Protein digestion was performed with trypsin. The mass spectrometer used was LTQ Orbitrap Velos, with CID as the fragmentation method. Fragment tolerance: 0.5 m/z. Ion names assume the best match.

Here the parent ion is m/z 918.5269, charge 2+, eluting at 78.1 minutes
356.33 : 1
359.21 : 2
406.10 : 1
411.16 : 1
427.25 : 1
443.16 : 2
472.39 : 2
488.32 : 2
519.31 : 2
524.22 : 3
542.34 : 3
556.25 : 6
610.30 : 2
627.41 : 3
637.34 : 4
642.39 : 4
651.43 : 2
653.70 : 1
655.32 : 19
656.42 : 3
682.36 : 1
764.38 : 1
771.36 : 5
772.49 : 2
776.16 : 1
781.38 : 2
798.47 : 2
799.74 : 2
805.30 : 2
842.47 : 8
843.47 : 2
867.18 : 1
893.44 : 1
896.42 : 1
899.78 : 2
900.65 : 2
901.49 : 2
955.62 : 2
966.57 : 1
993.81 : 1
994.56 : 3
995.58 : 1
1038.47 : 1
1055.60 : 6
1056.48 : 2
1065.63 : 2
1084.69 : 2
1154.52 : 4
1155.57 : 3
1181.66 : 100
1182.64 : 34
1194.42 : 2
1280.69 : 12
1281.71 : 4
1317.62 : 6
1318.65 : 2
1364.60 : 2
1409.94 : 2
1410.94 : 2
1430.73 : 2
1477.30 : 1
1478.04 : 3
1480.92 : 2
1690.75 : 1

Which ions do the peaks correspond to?
y11 (1181.66), y11 isotope (1182.64), b6 (655.32), y12 (1280.69), y8 (842.47), b5 (556.25), y7 (771.36), y12 isotope (1281.71), y6 (642.39), b6-H2O (637.34), b6 isotope (656.42), b9 (994.56), a6 (627.41), y8 isotope (843.47), y9 (955.62), b10 (1065.63), y10 (1084.69), y3 (359.21), y7 isotope (772.49), b9 isotope (995.58)

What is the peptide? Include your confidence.
LLEAEVPEIAEGLIAIR
ID confidence: 0.99

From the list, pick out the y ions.
y3, y6, y7, y8, y9, y10, y11 and y12.

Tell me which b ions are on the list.
b5, b6, b9 and b10.

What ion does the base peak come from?
mz=1181.66; ion=y11; description=the last 11 residues (PEIAEGLIAIR), charge 1+

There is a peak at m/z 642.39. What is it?
The peak at m/z 642.39 is y6: the last 6 residues (GLIAIR), charge 1+.